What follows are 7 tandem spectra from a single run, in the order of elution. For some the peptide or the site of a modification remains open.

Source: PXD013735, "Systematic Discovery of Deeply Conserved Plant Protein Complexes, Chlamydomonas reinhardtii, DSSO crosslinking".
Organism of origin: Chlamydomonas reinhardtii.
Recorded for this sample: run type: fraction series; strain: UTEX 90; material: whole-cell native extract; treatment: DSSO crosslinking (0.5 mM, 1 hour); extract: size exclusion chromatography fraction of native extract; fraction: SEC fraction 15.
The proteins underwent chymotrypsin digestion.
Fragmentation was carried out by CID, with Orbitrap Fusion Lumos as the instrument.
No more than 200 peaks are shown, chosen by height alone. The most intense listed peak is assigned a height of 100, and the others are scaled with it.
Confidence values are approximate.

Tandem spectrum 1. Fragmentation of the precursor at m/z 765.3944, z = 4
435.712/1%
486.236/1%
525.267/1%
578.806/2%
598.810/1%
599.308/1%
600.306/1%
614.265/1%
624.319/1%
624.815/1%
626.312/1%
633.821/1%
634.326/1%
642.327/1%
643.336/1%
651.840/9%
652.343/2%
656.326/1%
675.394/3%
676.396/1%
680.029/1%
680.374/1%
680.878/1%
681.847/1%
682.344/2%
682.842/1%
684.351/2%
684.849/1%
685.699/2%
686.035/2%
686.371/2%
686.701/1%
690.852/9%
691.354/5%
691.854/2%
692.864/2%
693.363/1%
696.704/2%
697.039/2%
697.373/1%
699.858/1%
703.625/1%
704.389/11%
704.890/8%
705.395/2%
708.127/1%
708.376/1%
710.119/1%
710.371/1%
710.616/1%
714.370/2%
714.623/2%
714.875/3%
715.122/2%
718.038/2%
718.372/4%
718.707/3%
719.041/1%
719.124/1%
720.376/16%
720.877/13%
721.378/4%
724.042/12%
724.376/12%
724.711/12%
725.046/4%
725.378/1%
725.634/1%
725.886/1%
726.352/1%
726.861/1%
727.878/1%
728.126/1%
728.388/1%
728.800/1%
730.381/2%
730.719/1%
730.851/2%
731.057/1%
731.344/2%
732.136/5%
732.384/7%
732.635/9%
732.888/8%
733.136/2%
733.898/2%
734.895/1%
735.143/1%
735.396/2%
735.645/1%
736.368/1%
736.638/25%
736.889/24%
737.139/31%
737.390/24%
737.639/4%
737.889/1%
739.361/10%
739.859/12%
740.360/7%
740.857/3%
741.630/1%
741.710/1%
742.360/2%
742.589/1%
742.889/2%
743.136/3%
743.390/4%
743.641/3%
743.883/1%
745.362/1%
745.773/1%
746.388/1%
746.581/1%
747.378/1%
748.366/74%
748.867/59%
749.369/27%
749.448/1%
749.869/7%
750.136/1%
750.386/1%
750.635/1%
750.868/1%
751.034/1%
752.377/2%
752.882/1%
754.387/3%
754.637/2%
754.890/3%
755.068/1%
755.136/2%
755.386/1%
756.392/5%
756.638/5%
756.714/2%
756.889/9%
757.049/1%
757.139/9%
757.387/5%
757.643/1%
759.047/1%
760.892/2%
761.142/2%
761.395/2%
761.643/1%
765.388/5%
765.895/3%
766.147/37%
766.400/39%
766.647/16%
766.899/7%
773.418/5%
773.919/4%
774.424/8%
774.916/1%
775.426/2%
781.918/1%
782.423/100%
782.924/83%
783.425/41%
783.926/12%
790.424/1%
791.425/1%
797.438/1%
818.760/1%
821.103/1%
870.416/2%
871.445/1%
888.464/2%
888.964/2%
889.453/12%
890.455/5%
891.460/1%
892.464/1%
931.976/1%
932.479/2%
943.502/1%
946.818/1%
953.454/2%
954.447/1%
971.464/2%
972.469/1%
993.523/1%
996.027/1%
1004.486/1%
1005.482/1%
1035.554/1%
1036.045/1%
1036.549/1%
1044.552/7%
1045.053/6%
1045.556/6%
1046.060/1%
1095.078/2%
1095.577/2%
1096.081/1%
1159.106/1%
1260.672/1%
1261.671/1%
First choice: DNRNNKQTPKSPDFRKKDDRTQALW
Posterior probability: 90%
Assigned peaks: 435.71 b7^2; 486.24 b8^2; 525.27 internal PKSPD; 598.81 b10^2; 599.31 b10^2+i; 614.27 b5; 642.33 b11^2; 681.85 b12-H2O^2; 682.34 b12-NH3^2; 682.84 b12-NH3^2+i; 685.70 b17^3; 686.04 b17^3+i; 686.37 b17^3+2i; 686.70 b17^3+3i; 690.85 b12^2; 691.35 b12^2+i; 691.85 b12^2+2i; 696.70 y17^3; 697.04 y17^3+i; 697.37 y17^3+2i; 708.13 y23^4; 708.38 y23^4+i; 724.04 b18^3; 724.38 b18^3+i; 724.71 b18^3+2i; 725.05 b18^3+3i; 730.38 y18^3; 730.72 y18^3+i; 731.06 y18^3+2i; 736.64 y24^4; 736.89 y24^4+i; 737.14 y24^4+2i; 737.39 y24^4+3i; 739.36 b13-H2O^2; 739.86 b13-NH3^2; 740.36 b13-NH3^2+i; 740.86 b13-NH3^2+2i; 742.36 b6; 748.37 b13^2; 748.87 b13^2+i; 749.37 b13^2+2i; 749.87 b13^2+3i; 760.89 prec-H2O^4; 761.14 prec-NH3^4; 761.40 prec-NH3^4+i; 761.64 prec-NH3^4+2i; 773.42 y12-H2O^2; 773.92 y12-H2O^2+i; 774.42 y6; 775.43 y6+i; 782.42 y12^2; 782.92 y12^2+i; 783.43 y12^2+2i; 783.93 y12^2+3i; 870.42 b7; 871.45 y7-H2O; 888.46 y14^2; 888.96 y14^2+i; 889.45 y7; 890.46 y7+i; 891.46 y7+2i; 892.46 y7+3i; 931.98 y15^2; 932.48 y15^2+i; 953.45 b8-H2O; 971.46 b8; 972.47 b8+i; 996.03 y16^2; 1004.49 y8; 1005.48 y8+i; 1035.55 y17-H2O^2; 1036.05 y17-NH3^2; 1036.55 y17-NH3^2+i; 1044.55 y17^2; 1045.05 y17^2+i; 1045.56 y17^2+2i; 1046.06 y17^2+3i; 1095.08 y18^2; 1095.58 y18^2+i; 1096.08 y18^2+2i; 1159.11 y19^2; 1260.67 y10; 1261.67 y10+i

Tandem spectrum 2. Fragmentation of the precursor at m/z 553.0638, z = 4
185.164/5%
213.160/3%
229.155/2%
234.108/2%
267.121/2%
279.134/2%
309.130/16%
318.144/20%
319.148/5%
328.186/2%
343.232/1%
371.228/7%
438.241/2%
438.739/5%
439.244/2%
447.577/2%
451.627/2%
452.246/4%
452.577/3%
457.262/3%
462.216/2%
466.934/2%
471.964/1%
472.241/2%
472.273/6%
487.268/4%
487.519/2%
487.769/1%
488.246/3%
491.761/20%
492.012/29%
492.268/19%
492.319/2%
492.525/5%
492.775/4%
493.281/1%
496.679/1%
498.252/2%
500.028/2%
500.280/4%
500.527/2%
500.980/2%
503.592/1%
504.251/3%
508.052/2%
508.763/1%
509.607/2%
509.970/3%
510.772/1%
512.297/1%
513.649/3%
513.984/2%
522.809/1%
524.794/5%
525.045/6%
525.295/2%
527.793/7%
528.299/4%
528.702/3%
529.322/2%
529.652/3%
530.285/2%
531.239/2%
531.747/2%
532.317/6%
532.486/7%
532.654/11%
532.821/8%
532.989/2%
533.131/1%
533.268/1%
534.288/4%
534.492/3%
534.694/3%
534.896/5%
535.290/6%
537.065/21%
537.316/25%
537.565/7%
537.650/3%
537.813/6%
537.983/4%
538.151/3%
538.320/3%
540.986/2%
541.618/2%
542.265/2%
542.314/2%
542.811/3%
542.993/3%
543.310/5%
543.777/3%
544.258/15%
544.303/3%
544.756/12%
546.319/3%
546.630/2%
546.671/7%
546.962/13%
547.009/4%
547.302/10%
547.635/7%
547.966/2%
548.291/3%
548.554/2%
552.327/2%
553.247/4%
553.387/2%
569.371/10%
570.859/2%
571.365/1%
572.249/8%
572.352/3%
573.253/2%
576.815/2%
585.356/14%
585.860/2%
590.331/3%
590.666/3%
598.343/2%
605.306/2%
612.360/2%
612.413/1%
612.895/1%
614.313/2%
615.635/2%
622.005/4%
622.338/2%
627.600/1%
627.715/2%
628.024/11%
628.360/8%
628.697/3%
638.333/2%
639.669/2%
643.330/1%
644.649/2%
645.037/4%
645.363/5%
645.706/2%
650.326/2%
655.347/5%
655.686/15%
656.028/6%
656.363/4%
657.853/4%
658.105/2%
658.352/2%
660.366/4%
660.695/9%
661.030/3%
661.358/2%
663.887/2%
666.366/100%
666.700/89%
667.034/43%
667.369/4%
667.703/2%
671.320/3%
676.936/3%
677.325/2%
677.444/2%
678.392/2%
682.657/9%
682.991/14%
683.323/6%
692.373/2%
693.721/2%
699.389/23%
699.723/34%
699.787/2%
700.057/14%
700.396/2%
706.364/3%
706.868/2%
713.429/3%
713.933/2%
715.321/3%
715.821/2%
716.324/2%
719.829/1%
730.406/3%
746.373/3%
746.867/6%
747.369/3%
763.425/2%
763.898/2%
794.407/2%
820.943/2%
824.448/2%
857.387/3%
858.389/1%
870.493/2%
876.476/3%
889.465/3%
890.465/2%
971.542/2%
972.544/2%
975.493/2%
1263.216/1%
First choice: IVDLKASKKQIKDAVSRM(ox)Y
Posterior probability: 99%
Assigned peaks: 185.16 a2; 213.16 b2; 328.19 b3; 371.23 b10^3; 451.63 b12^3; 452.25 y11^3; 452.58 y11^3+i; 492.32 b9^2; 500.03 y17^4; 500.28 y17^4+i; 500.53 y17^4+2i; 513.65 b14^3; 513.98 b14^3+i; 524.79 y18^4; 525.05 y18^4+i; 525.30 y18^4+2i; 537.07 prec-CH4SO^4; 537.32 prec-CH4SO^4+i; 537.57 prec-CH4SO^4+2i; 537.81 prec-CH4SO^4+3i; 546.67 b15^3; 547.01 b15^3+i; 569.37 b5; 572.25 y4; 573.25 y4+i; 590.33 y15^3; 590.67 y15^3+i; 605.31 y10-NH3^2; 612.90 b11^2; 627.72 b17^3; 628.02 y16^3; 628.36 y16^3+i; 628.70 y16^3+2i; 666.37 y17^3; 666.70 y17^3+i; 667.03 y17^3+2i; 667.37 y17^3+3i; 671.32 y5; 676.94 b12^2; 677.44 b12^2+i; 699.39 y18^3; 699.72 y18^3+i; 700.06 y18^3+2i; 700.40 y18^3+3i; 820.94 y14^2; 857.39 y7; 858.39 y7+i; 876.48 y15-NH3^2

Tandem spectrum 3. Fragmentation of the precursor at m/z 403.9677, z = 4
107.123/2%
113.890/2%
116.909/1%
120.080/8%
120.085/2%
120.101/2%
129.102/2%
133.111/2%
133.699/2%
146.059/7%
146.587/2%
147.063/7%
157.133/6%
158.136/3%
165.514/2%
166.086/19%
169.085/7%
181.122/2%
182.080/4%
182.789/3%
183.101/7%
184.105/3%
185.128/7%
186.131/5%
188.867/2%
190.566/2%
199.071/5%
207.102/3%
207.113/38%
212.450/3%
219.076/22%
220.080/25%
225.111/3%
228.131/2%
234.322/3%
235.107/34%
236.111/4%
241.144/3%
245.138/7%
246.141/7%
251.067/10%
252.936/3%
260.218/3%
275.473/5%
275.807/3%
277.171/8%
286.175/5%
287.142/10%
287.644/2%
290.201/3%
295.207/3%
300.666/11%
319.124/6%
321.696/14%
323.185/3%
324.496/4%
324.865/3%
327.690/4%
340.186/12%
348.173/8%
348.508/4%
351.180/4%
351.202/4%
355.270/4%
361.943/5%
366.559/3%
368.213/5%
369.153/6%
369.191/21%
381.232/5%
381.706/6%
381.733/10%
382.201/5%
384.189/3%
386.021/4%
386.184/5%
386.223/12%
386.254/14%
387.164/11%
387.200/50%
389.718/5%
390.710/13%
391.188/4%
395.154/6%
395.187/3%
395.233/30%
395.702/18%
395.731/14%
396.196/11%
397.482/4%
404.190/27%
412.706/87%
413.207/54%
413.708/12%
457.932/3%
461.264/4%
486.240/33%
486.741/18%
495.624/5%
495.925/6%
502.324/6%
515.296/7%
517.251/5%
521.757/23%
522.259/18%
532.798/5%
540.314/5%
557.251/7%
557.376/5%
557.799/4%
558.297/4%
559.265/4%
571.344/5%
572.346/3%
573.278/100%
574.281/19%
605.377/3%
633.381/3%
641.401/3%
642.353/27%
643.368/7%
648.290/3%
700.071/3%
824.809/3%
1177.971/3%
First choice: KLISEAFPSHTVHF
Posterior probability: 90%
Assigned peaks: 120.08 F immonium; 166.09 y1; 275.47 y7^3; 275.81 y7^3+i; 277.17 b5-H2O^2; 286.18 b5^2; 321.70 b6^2; 324.50 y8^3; 348.17 y9^3; 348.51 y9^3+i; 355.27 b3; 386.22 b7-H2O^2; 391.19 y10^3; 412.71 y7^2; 413.21 y7^2+i; 413.71 y7^2+2i; 486.24 y8^2; 486.74 y8^2+i; 521.76 y9^2; 522.26 y9^2+i; 571.34 b5; 572.35 b5+i

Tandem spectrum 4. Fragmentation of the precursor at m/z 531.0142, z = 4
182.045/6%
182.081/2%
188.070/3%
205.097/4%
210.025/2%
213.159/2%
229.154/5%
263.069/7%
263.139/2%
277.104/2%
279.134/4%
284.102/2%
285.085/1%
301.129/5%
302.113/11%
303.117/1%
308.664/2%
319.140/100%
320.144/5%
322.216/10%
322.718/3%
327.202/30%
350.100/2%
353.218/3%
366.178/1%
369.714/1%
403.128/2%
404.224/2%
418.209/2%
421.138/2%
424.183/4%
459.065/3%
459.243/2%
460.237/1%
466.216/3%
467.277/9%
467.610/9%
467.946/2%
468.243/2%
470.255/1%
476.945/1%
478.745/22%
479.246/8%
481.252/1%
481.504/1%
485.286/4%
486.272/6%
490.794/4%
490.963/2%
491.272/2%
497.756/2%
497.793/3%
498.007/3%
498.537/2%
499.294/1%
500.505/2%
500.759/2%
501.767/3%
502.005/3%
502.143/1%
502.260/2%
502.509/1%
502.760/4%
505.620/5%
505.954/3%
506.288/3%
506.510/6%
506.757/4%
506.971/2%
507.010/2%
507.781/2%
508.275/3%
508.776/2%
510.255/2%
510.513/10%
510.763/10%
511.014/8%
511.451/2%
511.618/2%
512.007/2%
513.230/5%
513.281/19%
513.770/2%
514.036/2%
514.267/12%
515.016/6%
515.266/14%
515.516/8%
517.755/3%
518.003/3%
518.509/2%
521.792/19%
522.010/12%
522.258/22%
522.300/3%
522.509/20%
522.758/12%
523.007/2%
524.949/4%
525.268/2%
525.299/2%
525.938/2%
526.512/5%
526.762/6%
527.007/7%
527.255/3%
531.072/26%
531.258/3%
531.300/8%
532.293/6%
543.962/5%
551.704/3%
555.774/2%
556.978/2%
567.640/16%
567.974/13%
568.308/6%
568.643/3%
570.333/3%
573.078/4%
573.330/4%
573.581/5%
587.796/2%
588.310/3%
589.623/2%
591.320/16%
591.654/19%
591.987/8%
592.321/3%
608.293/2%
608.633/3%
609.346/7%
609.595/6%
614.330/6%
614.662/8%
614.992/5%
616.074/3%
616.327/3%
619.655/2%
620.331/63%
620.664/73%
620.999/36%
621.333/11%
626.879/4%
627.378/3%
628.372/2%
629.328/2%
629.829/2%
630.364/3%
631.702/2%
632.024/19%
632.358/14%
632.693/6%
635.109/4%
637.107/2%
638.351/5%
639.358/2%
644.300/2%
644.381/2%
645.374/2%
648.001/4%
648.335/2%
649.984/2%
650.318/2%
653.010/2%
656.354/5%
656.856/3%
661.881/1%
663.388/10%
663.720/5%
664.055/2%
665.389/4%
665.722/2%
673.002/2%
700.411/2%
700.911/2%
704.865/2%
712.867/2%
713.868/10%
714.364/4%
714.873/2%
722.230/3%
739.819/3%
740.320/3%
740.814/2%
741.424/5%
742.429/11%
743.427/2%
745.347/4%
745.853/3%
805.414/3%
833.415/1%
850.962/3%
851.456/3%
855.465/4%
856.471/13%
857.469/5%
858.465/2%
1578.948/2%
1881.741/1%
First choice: DM(ox)SAADDFLNRPEVRKQL
Posterior probability: 99%
Assigned peaks: 263.07 b2; 322.22 y5^2; 322.72 y5^2+i; 350.10 b3; 403.13 b4-H2O; 421.14 b4; 467.28 y11^3; 467.61 y11^3+i; 467.95 y11^3+2i; 502.26 y17^4; 502.51 y17^4+i; 505.62 y12^3; 505.95 y12^3+i; 506.29 y12^3+2i; 515.02 prec-CH4SO^4; 515.27 prec-CH4SO^4+i; 515.52 prec-CH4SO^4+2i; 526.51 prec-H2O^4; 526.76 prec-NH3^4; 531.30 internal FLNR; 543.96 y13^3; 567.64 y14^3; 567.97 y14^3+i; 568.31 y14^3+2i; 568.64 y14^3+3i; 570.33 y9^2; 591.32 y15^3; 591.65 y15^3+i; 591.99 y15^3+2i; 592.32 y15^3+3i; 620.33 y16^3; 620.66 y16^3+i; 621.00 y16^3+2i; 621.33 y16^3+3i; 626.88 y10^2; 627.38 y10^2+i; 700.41 y11^2; 700.91 y11^2+i; 722.23 b7; 739.82 b13^2; 740.32 b13^2+i; 850.96 y14^2; 851.46 y14^2+i

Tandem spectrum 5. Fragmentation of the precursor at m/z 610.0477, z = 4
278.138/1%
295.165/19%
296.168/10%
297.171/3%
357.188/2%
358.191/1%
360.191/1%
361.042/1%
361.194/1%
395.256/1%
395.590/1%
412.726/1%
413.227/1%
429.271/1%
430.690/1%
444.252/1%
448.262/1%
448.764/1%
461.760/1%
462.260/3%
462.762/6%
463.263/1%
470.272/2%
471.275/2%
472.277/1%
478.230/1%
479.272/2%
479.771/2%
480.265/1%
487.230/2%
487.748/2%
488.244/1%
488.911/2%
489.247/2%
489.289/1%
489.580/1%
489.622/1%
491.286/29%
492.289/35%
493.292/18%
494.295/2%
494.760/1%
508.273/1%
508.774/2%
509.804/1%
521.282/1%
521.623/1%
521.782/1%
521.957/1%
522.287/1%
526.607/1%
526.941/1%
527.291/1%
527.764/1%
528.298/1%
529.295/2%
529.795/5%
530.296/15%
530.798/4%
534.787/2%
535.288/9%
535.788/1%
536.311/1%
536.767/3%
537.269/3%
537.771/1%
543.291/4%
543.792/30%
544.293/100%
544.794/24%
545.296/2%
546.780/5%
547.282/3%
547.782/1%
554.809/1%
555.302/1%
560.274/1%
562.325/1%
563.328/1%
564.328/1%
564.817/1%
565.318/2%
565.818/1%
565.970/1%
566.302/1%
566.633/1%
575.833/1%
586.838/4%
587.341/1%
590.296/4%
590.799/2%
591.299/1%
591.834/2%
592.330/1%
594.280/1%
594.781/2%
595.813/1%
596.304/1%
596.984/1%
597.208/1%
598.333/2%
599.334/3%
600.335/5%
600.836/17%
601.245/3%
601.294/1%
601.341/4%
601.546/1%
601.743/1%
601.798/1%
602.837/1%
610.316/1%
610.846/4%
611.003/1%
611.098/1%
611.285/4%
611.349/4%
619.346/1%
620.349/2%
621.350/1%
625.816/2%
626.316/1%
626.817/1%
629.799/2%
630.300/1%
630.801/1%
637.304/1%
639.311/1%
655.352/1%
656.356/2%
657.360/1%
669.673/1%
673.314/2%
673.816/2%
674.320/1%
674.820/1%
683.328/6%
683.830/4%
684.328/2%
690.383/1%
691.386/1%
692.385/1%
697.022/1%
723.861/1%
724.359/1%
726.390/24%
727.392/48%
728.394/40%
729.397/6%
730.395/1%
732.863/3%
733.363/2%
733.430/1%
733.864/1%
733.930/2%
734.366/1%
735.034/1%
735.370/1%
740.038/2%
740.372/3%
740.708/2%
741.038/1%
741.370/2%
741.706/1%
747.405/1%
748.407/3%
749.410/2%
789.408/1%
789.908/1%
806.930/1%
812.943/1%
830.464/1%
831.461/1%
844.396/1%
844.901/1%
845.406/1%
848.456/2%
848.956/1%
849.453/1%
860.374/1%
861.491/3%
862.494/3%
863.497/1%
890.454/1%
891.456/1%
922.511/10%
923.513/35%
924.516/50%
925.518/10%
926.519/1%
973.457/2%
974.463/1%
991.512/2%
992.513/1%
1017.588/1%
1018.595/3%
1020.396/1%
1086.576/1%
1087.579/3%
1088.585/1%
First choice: DTDVDRSAIVDASGREINSNRF
Posterior probability: 90%
Assigned peaks: 430.69 b8^2; 478.23 b9-H2O^2; 487.23 b9^2; 488.91 y13^3; 489.25 y13^3+i; 489.58 y13^3+2i; 526.61 y14^3; 526.94 y14^3+i; 527.76 b10-H2O^2; 536.77 b10^2; 537.27 b10^2+i; 537.77 b10^2+2i; 546.78 y9^2; 547.28 y9^2+i; 547.78 y9^2+2i; 590.30 y10^2; 590.80 y10^2+i; 591.30 y10^2+2i; 594.28 b11^2; 594.78 b11^2+i; 625.82 y11^2; 626.32 y11^2+i; 626.82 y11^2+2i; 629.80 b12^2; 630.30 b12^2+i; 630.80 b12^2+2i; 637.30 y5; 669.67 y18^3; 673.31 b13^2; 673.82 b13^2+i; 674.32 b13^2+2i; 674.82 b13^2+3i; 683.33 y12^2; 683.83 y12^2+i; 684.33 y12^2+2i; 723.86 y13-H2O^2; 724.36 y13-H2O^2+i; 732.86 y13^2; 733.36 y13^2+i; 733.86 y13^2+2i; 734.37 y13^2+3i; 789.41 y14^2; 789.91 y14^2+i; 844.40 b16^2; 844.90 b16^2+i; 845.41 b16^2+2i; 860.37 b8; 973.46 b9; 974.46 b9+i

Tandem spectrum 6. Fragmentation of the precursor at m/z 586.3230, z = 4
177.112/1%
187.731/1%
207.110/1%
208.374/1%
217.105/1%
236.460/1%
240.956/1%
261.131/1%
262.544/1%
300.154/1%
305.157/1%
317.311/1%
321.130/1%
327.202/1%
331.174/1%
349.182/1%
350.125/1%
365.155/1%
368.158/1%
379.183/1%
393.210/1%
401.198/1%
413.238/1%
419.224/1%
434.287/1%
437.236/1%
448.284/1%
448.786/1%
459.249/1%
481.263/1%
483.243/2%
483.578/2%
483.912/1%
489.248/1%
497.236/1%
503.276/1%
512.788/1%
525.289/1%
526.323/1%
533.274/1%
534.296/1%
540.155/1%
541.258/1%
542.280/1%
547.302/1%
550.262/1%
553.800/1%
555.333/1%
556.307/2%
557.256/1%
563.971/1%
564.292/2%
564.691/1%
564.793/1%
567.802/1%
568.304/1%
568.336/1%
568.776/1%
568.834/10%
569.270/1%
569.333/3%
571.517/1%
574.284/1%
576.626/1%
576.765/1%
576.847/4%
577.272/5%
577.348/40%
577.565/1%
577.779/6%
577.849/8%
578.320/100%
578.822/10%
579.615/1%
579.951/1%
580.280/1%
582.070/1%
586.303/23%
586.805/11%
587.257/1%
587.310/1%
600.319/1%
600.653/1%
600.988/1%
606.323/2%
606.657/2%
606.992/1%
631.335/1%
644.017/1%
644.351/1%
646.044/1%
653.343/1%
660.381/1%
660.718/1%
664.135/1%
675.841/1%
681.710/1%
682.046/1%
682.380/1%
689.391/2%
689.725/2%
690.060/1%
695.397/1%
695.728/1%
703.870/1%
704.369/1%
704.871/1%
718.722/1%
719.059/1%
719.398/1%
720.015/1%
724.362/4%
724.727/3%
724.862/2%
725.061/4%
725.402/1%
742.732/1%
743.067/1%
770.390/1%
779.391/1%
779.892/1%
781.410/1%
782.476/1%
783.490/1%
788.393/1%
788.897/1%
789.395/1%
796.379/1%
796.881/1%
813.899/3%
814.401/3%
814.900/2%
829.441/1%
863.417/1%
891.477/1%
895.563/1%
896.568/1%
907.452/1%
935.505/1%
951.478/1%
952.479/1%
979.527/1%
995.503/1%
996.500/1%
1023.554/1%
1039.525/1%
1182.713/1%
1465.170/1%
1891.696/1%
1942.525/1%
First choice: GIELIGAKLPSIDRAEDRELF
Posterior probability: 50%
Assigned peaks: 300.15 b3; 331.17 y5-H2O^2; 413.24 b4; 448.28 b9^2; 448.79 b9^2+i; 483.24 y12^3; 483.58 y12^3+i; 483.91 y12^3+2i; 526.32 b5; 582.07 prec-NH3^4; 606.32 y16^3; 606.66 y16^3+i; 606.99 y16^3+2i; 644.02 y17^3; 644.35 y17^3+i; 675.84 y11^2; 681.71 y18^3; 682.05 y18^3+i; 682.38 y18^3+2i; 724.36 y12^2; 724.73 y19^3; 724.86 y12^2+i; 725.06 y19^3+i; 725.40 y19^3+2i; 782.48 b8; 895.56 b9; 896.57 b9+i; 1023.55 b19-H2O^2

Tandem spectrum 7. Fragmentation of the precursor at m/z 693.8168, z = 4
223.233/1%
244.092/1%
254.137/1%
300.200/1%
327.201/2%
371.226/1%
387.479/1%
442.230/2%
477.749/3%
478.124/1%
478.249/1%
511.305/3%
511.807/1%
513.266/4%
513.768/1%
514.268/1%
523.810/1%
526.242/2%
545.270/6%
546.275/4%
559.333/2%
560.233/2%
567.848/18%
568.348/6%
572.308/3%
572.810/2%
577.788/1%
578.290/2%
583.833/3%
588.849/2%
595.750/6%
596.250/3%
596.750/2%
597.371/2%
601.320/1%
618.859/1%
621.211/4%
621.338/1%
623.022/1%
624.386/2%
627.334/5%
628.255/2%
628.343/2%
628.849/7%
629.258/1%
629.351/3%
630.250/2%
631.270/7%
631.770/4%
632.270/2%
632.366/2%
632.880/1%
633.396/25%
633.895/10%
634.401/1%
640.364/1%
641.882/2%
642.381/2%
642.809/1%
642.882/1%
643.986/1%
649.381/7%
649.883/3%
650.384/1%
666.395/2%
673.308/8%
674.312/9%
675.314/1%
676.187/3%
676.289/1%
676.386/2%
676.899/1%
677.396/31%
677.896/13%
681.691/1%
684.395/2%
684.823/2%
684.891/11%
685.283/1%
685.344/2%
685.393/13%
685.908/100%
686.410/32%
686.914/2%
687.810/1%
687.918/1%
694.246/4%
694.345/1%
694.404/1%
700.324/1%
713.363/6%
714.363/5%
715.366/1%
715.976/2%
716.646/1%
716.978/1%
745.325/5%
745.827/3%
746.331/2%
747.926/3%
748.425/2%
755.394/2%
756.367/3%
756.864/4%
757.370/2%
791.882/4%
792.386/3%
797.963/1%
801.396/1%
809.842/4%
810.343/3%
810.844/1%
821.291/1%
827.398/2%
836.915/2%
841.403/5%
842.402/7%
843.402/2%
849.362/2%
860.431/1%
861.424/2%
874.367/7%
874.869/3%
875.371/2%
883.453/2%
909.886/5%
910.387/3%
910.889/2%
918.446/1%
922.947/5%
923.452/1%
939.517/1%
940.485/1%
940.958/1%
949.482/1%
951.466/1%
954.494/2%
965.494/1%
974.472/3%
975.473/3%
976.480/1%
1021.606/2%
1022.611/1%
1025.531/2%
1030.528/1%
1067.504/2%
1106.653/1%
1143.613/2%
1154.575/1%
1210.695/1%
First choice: LLDDAVQQAAEEDLAANIAEAGNM(ox)HM(ox)
Posterior probability: 90%
Assigned peaks: 560.23 y10^2; 595.75 y11^2; 596.25 y11^2+i; 596.75 y11^2+2i; 621.21 y5; 627.33 b6; 628.26 y6-CH4SO; 628.34 b6+i; 629.26 y6-CH4SO+i; 631.27 y12^2; 631.77 y12^2+i; 632.27 y12^2+2i; 687.81 y13^2; 745.33 y14^2; 745.83 y14^2+i; 746.33 y14^2+2i; 755.39 b7; 809.84 y15^2; 810.34 y15^2+i; 810.84 y15^2+2i; 821.29 y7; 874.37 y16^2; 874.87 y16^2+i; 875.37 y16^2+2i; 883.45 b8; 909.89 y17^2; 910.39 y17^2+i; 910.89 y17^2+2i; 954.49 b9; 1025.53 b10; 1154.58 b11